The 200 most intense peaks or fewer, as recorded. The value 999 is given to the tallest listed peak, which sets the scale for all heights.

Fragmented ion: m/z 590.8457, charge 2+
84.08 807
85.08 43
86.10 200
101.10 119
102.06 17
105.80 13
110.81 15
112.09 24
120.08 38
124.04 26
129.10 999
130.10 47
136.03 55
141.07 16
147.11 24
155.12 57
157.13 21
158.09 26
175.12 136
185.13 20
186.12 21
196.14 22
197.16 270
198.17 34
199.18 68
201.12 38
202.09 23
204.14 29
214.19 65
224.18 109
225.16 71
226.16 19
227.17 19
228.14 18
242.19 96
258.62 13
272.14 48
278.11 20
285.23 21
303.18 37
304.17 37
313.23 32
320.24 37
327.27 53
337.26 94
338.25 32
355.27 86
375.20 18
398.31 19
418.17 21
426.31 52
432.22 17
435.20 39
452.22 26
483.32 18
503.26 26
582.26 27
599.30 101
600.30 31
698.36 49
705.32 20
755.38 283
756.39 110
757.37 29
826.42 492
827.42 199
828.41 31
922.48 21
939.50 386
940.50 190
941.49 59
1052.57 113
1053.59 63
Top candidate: KLIAGVFYNR
Estimated probability: 0.99
Next best: none
Matched intensity: 60% | Backbone bonds with an ion: 8 of 9 | Protein: Endolytic murein transglycosylase (mltG, Q8CYJ8) | Location: 436-445 | Protein's organism: Streptococcus pneumoniae
Ion assignments: 175.12 is y1 | 452.22 is y3 | 599.30 is y4 | 698.36 is y5 | 755.38 is y6 | 826.42 is y7 | 939.50 is y8 | 1052.57 is y9 | 242.19 is b2 | 355.27 is b3 | 426.31 is b4 | 158.09 is y1-17 | 272.14 is y2-17 | 435.20 is y3-17 | 582.26 is y4-17 | 922.48 is y8-17 | 224.18 is b2-18 | 225.16 is b2-17 | 337.26 is b3-18 | 214.19 is a2 | 327.27 is a3 | 398.31 is a4 | 157.13 is internal IA-28 | 185.13 is internal IA | 278.11 is internal YN | 304.17 is internal GVF | 375.20 is internal AGVF | 84.08 is immonium K-17 | 86.10 is immonium L/I | 112.09 is immonium R-17 | 120.08 is immonium F | 85.08 is immonium K-17+i | 226.16 is b2-17+i | 756.39 is y6+i | 827.42 is y7+i

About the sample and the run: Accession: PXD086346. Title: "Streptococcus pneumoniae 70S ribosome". Sample: Streptococcus pneumoniae TIGR4. Experimental condition: strain: TIGR4; material: purified 70S ribosome; genotype: wild type; extract: in-gel trypsin digest, three gel slices. Digested with trypsin. For these measurements the instrument was Q Exactive HF.